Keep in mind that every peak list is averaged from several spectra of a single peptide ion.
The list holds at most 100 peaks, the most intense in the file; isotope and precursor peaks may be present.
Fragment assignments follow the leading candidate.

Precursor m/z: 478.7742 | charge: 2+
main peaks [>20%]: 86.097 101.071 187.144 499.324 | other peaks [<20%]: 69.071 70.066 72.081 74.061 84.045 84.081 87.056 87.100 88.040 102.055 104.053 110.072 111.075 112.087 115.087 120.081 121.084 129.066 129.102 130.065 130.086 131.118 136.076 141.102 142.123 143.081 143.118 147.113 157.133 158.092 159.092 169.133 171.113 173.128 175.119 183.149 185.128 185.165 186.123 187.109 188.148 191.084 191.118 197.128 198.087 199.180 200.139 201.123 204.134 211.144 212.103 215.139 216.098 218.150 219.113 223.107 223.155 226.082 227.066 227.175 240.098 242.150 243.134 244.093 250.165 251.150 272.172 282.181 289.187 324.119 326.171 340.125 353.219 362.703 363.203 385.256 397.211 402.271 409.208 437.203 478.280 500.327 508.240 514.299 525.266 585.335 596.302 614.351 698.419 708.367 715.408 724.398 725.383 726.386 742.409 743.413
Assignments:
ion	m/z
imm P	70.066
a(1)	74.061
imm Q-NH3	84.045
imm K-NH3	84.081
imm L/I	86.097
imm L/I M+1	87.100
imm D	88.040
imm Q	101.071
internal-AA-CO	115.087
y(1)-H2O	129.102
y(1)-NH3	130.086
internal-AA	143.081
y(1)	147.113
internal-LA-CO	157.133
internal-PL-CO	183.149
internal-LA	185.128
a(2)	187.144
a(2) M+1	188.148
b(2)-H2O	197.128
y(2)-H2O	200.139
y(2)-NH3	201.123
internal-PL	211.144
b(2)	215.139
internal-QD-CO	216.098
y(2)	218.150
internal-IQ	242.150
internal-QD	244.093
y(5)++	250.165
internal-PLA	282.181
y(3)	289.187
b(3)-NH3	326.171
internal-PLAA	353.219
y(7)-H2O++	362.703
y(7)-H2O++ M+1	363.203
internal-DPLA	397.211
y(4)	402.271
y(5)	499.324
y(5) M+1	500.327
y(6)	614.351
y(7)-H2O	724.398
y(7)-NH3	725.383
y(7)-NH3 M+1	726.386
y(7)	742.409
y(7) M+1	743.413
Interpretation: TIQDPLAAK
Match confidence: high
Could also be: none
Calculated monoisotopic mass: 955.5338 Da
Explained intensity: 66%
Cleavages seen: 7 of 8
Source protein: tRNA threonylcarbamoyladenosine dehydratase (tcdA, Q46927)
Organism: Escherichia coli
Residues the ladder does not order: T1-I2

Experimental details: The sample is from Escherichia coli. For these spectra the fragmentation method was HCD.